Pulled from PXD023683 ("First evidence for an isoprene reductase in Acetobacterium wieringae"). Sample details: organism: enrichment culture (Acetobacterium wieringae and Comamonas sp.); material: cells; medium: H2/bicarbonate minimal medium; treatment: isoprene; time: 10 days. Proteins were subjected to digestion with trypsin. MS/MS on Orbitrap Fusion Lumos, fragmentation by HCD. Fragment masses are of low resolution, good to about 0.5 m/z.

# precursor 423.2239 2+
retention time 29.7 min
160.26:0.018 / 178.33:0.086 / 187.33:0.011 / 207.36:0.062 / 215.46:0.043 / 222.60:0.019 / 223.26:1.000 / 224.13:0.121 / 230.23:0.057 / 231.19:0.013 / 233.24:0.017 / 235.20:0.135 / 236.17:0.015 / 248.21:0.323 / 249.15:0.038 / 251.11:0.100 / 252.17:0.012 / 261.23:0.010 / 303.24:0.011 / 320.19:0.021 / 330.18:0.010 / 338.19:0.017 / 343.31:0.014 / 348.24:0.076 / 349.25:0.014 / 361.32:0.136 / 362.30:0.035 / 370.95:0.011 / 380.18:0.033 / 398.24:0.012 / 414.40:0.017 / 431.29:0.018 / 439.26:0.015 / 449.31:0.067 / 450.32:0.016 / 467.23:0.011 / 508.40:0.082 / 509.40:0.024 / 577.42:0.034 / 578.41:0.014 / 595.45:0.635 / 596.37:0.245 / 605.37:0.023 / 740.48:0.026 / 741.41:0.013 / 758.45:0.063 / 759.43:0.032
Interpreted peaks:
- 223.26: a2
- 230.23: y2-H2O
- 248.21: y2
- 251.11: b2
- 320.19: b3-H2O
- 361.32: y3
- 362.30: y3 13C
- 508.40: y4
- 509.40: y4 13C
- 577.42: y5-H2O
- 595.45: y5
- 596.37: y5 13C
- 740.48: y6-H2O
- 758.45: y6
- 759.43: y6 13C
Rank 1: SYSFITK - very strong, 99%
PTMs: none | Theoretical neutral mass: 844.4331 Da | Precursor error: +0.2 ppm | Share of listed intensity explained: 74% | Backbone bonds with an ion: 5 of 6 | Observed mass: 844.433 Da | Stretches of unproven order: T6-K7